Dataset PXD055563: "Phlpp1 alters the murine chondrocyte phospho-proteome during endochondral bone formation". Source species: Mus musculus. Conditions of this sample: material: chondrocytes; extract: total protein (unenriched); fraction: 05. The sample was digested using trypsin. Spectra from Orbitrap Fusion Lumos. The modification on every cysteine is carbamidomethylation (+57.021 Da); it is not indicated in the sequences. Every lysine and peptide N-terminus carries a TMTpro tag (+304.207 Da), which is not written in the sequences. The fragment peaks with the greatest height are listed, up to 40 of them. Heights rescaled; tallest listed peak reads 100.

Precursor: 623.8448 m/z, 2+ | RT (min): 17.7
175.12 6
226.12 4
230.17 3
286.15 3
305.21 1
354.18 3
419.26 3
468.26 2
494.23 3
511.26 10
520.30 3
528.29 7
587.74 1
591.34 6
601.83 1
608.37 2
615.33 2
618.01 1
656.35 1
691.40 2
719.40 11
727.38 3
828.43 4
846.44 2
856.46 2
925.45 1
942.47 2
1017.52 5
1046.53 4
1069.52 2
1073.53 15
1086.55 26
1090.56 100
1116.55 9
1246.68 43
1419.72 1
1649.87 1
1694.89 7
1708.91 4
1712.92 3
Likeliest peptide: NTAQPQQR [near certain]
Chemical formula: C45[13C]7H88N16[15N]2O17
Theoretical neutral mass: 1245.6750 Da
Precursor error: +0.0 ppm
Share of listed intensity explained: 34%
Cleavages seen: 5 of 7
Protein match: FK506-binding protein-like (Fkbpl, O35450)
Species: Mus musculus
Precursor neutral mass: 1245.675 Da
Order not fixed by the main ion series: P5-Q7
Fragment matches:
175.12 y1
528.29 y4
656.35 y5
727.38 y6
828.43 y7
419.26 b1
520.30 b2
591.34 b3
719.40 b4
286.15 y2-NH3
511.26 y4-NH3
691.40 a4
615.33 precursor-NH3(2+)
1246.68 precursor
305.21 cleaved tag